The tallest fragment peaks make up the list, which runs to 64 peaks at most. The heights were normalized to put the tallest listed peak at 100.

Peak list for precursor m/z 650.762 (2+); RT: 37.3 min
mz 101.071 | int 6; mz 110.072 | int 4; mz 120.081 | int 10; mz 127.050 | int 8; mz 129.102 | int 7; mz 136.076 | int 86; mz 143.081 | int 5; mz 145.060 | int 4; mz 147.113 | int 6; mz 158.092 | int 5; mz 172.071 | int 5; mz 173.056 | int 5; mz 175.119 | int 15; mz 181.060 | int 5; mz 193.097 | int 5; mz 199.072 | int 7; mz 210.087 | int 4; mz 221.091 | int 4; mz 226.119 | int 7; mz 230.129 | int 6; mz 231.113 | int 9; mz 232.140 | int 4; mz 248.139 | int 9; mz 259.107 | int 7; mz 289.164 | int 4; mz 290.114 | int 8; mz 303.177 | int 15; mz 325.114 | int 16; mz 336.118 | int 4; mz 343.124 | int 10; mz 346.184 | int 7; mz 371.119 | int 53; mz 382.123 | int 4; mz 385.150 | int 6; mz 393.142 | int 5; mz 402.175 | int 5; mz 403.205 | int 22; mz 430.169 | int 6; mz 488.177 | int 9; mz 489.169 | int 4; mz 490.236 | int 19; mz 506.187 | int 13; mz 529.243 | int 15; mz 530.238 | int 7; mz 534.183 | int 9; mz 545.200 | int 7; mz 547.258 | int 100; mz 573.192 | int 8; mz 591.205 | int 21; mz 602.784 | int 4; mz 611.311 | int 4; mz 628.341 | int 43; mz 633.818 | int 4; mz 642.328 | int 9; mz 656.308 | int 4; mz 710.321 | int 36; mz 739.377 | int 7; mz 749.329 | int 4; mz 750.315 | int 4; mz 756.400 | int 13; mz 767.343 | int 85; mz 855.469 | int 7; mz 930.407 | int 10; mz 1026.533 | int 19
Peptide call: [-17.0265]-QSGDYGYGSGGGGR
Probability: 99%
Formula: C53H73N17O22
Calculated mass: 1299.5116 Da
Bond coverage: 11 of 13
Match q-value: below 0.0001
Observed mass: 1299.509 Da
Stretches of unproven order: Q1-S2, G3-D4
Peaks accounted for: 547.258 -> y7, 136.076 -> imm(Y), 767.343 -> y9, 371.119 -> b4, 710.321 -> y8, 403.205 -> y5, 591.205 -> b6, 490.236 -> y6, 175.119 -> y1, 529.243 -> y7-18, 506.187 -> a5, 343.124 -> a4, 930.407 -> y10, 534.183 -> b5, 127.050 -> int(SG-18), 573.192 -> b6-18, 346.184 -> y4, 199.072 -> b2, 101.071 -> imm(Q), 158.092 -> y1-17, 193.097 -> int(YG-28), 173.056 -> int(GD), 181.060 -> b2-18, 393.142 -> int(GDYG), 172.071 -> int(GGG), 336.118 -> int(GDY), 221.091 -> int(YG), 289.164 -> y3, 145.060 -> int(SG), 750.315 -> y9-17, 232.140 -> y2, 749.329 -> y9-18

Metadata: Sample species: Drosophila melanogaster. Protein cleavage by trypsin. The spectra come from Q Exactive, and fragmentation was by HCD.